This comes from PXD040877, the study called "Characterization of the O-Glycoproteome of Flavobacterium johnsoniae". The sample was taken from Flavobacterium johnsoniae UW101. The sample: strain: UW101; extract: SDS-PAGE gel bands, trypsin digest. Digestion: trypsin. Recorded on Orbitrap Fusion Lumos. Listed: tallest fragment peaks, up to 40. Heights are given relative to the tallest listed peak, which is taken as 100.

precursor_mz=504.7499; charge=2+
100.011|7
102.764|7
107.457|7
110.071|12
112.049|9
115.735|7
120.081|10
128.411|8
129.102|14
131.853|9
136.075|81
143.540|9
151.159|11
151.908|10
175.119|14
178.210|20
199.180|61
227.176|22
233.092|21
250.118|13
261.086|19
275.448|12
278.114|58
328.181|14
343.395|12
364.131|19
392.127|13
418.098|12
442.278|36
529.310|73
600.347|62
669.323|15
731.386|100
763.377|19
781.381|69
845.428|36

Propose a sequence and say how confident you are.
YNMASGPIR (0.99)

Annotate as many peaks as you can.
731.386 (y7+) | 136.075 (immonium Y) | 529.310 (y5+) | 600.347 (y6+) | 278.114 (b2+) | 442.278 (y4+) | 845.428 (y8+) | 261.086 (b2-NH3+) | 175.119 (y1+) | 250.118 (a2+) | 392.127 (b3-NH3+)

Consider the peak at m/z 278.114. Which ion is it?
The identity of the m/z 278.114 peak is b2+: the first 2 residues (YN), charge 1+.

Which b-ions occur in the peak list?
b2.